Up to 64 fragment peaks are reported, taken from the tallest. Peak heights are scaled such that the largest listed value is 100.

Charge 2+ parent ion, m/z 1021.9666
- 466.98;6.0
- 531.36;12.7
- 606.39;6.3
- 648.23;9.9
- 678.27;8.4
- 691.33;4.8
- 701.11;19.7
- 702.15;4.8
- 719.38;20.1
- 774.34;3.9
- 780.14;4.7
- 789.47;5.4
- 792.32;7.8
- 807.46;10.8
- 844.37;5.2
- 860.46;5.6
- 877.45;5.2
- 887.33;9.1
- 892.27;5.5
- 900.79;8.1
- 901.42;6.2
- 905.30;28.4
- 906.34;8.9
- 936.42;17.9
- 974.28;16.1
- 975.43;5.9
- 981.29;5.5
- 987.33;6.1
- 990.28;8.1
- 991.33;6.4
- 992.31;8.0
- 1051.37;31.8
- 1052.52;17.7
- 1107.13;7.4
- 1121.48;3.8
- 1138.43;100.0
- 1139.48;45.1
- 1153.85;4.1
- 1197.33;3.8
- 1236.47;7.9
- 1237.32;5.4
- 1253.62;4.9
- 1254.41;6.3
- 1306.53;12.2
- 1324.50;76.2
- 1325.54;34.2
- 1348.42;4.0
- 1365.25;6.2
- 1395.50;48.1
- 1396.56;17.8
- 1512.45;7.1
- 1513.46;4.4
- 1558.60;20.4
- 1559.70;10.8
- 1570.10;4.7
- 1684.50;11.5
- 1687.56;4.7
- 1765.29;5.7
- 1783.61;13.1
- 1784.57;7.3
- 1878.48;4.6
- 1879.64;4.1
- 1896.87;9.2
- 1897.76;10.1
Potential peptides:
1. EIIEYAWSDEEM[Oxidation]GDVLK: 99%
PTMs: oxidation on M12 | Formula: C90H135N19O33S | Monoisotopic mass: 2041.9190 Da | Backbone bonds with an ion: 13 of 16 | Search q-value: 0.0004 | Residues whose order the peaks leave open: E1-I2, G13-D14, L16-K17
Ions assigned: {"y5": 531.36, "y6": 678.27, "y7": 807.46, "y8": 936.42, "y9": 1051.37, "y10": 1138.43, "y11": 1324.50, "y12": 1395.50, "y13": 1558.60, "y14": 1687.56, "y14++": 844.37, "y15++": 900.79, "b5": 648.23, "b6": 719.38, "b7": 905.30, "b8": 992.31, "b10": 1236.47, "b12": 1512.45, "b14": 1684.50, "b15": 1783.61, "y10-NH3": 1121.48, "y11-H2O": 1306.53, "b6-H2O": 701.11, "b7-H2O": 887.33, "b8-H2O": 974.28, "a6": 691.33, "a7": 877.45, "b16 or y16-NH3": 1896.87, "b6-H2O isotope": 702.15, "b7 isotope": 906.34, "b8-H2O isotope": 975.43, "y9 isotope": 1052.52, "y10 isotope": 1139.48, "b10 isotope": 1237.32, "y11 isotope": 1325.54, "y12 isotope": 1396.56, "b12 isotope": 1513.46, "y13 isotope": 1559.70, "b15 isotope": 1784.57}

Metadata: Origin (species): Bacillus subtilis subsp. subtilis str. 168. For digestion, trypsin was used. MS/MS acquired on Q Exactive Plus. Fragment m/z values are accurate only to about 0.5.